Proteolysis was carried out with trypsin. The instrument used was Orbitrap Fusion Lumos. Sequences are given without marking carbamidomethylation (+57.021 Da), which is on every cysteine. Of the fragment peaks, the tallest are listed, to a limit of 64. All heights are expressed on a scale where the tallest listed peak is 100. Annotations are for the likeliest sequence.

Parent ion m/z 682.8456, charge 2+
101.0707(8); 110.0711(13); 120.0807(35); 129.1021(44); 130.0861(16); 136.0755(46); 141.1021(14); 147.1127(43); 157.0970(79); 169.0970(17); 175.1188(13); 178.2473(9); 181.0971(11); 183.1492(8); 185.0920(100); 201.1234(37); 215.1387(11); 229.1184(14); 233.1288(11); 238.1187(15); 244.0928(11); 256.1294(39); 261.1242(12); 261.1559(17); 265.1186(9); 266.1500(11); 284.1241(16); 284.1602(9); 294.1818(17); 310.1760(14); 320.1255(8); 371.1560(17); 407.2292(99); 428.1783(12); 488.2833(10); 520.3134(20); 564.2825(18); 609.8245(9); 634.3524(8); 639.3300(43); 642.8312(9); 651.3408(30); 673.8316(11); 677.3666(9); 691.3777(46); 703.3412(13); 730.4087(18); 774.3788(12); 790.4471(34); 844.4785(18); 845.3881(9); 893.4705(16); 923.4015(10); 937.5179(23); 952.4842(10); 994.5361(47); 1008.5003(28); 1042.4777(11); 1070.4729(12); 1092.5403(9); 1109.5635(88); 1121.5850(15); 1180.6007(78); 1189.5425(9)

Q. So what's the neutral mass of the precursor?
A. 1363.677 Da, from (m/z − 1.00728) × 2.

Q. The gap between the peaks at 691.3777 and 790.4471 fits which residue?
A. They sit 99.0694 apart, and that matches valine (V) (residue mass 99.0684).

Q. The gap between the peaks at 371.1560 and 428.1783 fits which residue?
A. Observed 57.0223, residue mass 57.0215, matched to glycine (G).

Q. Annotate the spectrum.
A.
120.08 imm(F)
129.10 y1-H2O
130.09 y1-NH3
136.08 imm(Y)
141.10 int. PA-CO
147.11 y1
157.10 a2
169.10 int. PA
185.09 b2
233.13 int. PY-CO
238.12 b3-H2O
244.09 int. AN(+0.98)G
256.13 b3
261.12 int. PY
284.12 int. PAN(+0.98)
310.18 y2
320.13 int. N(+0.98)GF
371.16 b4
407.23 y3
428.18 b5
520.31 y4
634.35 y5
639.33 y12++
691.38 y6
790.45 y7
937.52 y8
994.54 y9
1092.54 y10-NH3
1109.56 y10
1180.60 y11

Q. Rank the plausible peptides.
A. SPAN(+0.98)GFVGNLPYK (firm)

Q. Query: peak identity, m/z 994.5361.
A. The peak at m/z 994.5361 is the ion y9, which here means the last 9 residues (GFVGNLPYK), charge 1+.

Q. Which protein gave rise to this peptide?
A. Efflux transporter periplasmic adaptor subunit (CTM58_00910, A0A2M8TS91), residues 213 to 225 (shared; other genes: 3).

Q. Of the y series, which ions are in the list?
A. y1, y2, y3, y4, y5, y6, y7, y8, y9, y10, y11 and y12.

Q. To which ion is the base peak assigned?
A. What appears at m/z 185.0920 is b2, namely the first 2 residues (SP), charge 1+.